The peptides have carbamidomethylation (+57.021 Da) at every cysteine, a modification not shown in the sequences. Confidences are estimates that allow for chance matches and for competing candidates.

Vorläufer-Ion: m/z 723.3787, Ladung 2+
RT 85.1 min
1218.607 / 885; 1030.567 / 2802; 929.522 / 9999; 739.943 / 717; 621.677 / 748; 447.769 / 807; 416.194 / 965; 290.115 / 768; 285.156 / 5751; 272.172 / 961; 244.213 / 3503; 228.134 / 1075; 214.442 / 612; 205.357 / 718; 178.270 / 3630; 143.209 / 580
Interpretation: (+43.01)-ALGMTPAAFSALPR (0.40)
Identified fragments:
929.522: y9+
285.156: b3+
1030.567: y10+
228.134: b2+
416.194: b4+
272.172: y2+
290.115: int(GMT)

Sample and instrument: The analysed material came from Mus musculus. Recorded for this sample: material: kidney; time: adult; extract: 80S ribosome (monosome) proteins. The digesting enzyme was trypsin. Peptides were fragmented with HCD and the spectra were recorded on Orbitrap Fusion Lumos.